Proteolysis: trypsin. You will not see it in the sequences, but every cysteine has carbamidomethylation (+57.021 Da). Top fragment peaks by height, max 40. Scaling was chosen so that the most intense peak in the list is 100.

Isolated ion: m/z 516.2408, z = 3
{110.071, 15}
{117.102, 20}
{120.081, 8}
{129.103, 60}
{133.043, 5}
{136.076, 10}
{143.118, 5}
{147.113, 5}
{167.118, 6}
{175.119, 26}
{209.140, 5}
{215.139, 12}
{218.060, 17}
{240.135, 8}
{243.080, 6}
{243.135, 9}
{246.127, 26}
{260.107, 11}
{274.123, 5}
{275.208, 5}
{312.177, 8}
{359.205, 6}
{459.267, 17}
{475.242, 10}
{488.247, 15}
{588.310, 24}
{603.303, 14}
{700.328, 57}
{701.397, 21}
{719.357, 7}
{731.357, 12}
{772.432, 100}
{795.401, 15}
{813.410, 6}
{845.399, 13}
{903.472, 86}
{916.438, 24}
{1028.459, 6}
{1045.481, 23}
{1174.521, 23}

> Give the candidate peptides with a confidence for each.
VCIEEANQQYHR
How sure: secure

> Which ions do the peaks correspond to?
110.07 is immonium H; 133.04 is immonium C(cam); 136.08 is immonium Y; 175.12 is y1; 260.11 is b2; 312.18 is y2; 475.24 is y3; 603.30 is y4; 731.36 is y5; 845.40 is y6; 916.44 is y7; 1028.46 is y8-17; 1045.48 is y8; 1174.52 is y9

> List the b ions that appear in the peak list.
b2.

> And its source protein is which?
NADH dehydrogenase [ubiquinone] 1 beta subcomplex subunit 10 (G4VK46), residues 79 to 90.